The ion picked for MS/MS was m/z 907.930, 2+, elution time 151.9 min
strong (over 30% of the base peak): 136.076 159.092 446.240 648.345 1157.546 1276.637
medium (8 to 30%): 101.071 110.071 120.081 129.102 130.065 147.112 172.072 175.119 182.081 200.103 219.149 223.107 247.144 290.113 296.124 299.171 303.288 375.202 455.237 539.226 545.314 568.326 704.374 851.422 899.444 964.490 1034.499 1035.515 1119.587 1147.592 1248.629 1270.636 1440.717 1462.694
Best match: SYQLRPGTMIEWGNY
Posterior probability: 0.99
PTMs: none
Explained intensity: 37%
Taxon: Homo sapiens
Measured neutral mass: 1813.845 Da
Peptide ends: one end was not made by the enzyme
Residues the ladder does not order: S1-R5, P6-M9, W12-G13
Ions assigned: {"y1": 182.081, "y2": 296.124, "y4": 539.226, "b5": 648.345, "b9": 1034.499, "b10": 1147.592, "b11": 1276.637, "a2": 223.107, "imm(Q)": 101.071, "imm(Y)": 136.076, "imm(W)": 159.092}

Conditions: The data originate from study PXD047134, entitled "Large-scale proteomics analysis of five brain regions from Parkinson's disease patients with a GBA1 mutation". organism=Homo sapiens. Recorded for this sample: material: brain tissue; clinical group: control. Digestion protease: trypsin. Fragmentation: HCD; instrument: Q Exactive HF.